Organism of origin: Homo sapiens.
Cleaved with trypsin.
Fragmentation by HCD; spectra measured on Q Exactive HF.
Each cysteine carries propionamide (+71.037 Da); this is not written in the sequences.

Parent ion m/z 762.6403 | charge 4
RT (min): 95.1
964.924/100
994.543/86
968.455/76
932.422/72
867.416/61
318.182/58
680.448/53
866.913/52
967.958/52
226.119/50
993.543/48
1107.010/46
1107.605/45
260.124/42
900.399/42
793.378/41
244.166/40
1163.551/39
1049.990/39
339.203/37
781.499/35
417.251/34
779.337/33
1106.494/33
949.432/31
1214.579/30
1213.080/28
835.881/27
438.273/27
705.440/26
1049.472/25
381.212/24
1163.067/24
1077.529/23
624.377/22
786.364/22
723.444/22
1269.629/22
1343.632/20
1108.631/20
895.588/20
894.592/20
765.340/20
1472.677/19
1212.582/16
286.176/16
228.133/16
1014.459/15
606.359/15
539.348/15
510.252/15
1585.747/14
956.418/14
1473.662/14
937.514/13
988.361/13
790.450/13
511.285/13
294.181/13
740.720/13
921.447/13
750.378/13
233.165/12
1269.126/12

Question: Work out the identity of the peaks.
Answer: 286.176 is b3, 294.181 is y2, 339.203 is int PQI, 381.212 is y3, 438.273 is int PQIV, 510.252 is y4, 511.285 is b5, 606.359 is b6-H2O, 624.377 is b6, 705.440 is b7-H2O, 723.444 is b7, 786.364 is y6, 793.378 is y12^2, 866.913 is y13^2, 867.416 is y13^2 iso1, 921.447 is y22^3, 932.422 is y14^2, 949.432 is y7, 967.958 is y15^2, 968.455 is y15^2 iso1, 1049.472 is y16^2, 1077.529 is y8, 1106.494 is y17^2, 1163.067 is y18^2, 1212.582 is y19^2, 1213.080 is y19^2 iso1, 1214.579 is y9, 1269.126 is y20^2, 1269.629 is b21^2, 1343.632 is y10, 1472.677 is y11, 1585.747 is y12

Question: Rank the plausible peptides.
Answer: IATPQIVINYAMFLEEHKYFEESFK - 99%

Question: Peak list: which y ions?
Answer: y2, y3, y4, y6, y7, y8, y9, y10, y11, y12, y13, y14, y15, y16, y17, y18, y19, y20 and y22.

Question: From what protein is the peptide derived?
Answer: Pre-mRNA-splicing factor SYF1 (XAB2, Q9HCS7), residues 515 to 539.

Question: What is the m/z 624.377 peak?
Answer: m/z 624.377 represents b6, namely the first 6 residues (IATPQI), charge 1+.